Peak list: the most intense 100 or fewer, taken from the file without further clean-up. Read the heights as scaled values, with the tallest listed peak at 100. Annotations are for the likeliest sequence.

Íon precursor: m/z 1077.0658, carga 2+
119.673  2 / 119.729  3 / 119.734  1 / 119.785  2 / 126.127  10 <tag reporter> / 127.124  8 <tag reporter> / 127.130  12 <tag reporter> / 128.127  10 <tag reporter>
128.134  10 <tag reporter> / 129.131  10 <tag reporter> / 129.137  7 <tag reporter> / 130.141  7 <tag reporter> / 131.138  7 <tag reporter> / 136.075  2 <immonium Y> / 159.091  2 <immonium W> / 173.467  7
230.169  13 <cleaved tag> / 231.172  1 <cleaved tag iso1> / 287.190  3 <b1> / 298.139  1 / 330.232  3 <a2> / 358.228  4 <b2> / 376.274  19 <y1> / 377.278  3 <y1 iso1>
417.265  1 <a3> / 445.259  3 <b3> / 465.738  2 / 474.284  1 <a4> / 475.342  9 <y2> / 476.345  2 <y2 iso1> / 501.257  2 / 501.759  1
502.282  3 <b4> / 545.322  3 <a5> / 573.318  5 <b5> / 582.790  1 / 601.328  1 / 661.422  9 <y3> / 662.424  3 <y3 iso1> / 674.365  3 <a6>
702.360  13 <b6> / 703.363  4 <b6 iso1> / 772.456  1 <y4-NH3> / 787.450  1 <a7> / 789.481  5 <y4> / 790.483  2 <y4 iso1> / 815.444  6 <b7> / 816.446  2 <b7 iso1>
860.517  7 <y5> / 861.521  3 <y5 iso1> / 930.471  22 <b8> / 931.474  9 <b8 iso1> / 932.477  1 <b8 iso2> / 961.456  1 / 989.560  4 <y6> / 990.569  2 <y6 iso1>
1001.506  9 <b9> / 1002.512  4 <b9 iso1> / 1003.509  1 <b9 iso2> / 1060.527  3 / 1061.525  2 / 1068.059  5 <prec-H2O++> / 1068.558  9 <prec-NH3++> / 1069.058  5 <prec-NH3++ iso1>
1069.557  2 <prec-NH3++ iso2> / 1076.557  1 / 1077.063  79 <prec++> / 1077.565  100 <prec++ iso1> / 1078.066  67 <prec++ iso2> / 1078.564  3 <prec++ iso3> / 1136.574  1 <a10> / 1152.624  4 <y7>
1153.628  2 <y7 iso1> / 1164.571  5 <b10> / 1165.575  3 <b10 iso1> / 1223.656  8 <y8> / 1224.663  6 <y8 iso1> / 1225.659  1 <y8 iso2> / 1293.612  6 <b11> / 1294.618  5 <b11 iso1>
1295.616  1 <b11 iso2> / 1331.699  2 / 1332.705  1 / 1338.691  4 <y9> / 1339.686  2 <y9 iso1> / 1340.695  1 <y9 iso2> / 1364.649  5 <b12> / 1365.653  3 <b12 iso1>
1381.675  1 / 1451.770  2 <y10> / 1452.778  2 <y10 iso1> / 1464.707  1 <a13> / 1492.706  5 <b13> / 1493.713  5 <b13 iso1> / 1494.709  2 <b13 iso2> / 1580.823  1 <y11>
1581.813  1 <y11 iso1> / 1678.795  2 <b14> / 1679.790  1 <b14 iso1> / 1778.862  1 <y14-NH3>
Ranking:
1. [+229.1629]-GASGAEIDAYEAQWVK[+229.1629] | secure
Formula: C91[13C]8H151N21[15N]2O30; Bond coverage: 15 of 15; Protein match: Isocitrate lyase (CTHT_0010800, G0S0P9); Protein positions: 312-327; Precursor neutral mass: 2152.117 Da; Stretches of unproven order: none

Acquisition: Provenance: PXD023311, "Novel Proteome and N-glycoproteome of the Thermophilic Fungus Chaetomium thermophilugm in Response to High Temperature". The sample derives from Thermochaetoides thermophila. Experimental condition: strain: CGMCC 3.17990; material: mycelium; medium: CCM medium; time: 3 days growth; temperature: 30, 50 and 55 °C mixed in one TMT set; fraction: 11. For digestion, trypsin was used. Acquisition: HCD on Q Exactive Plus.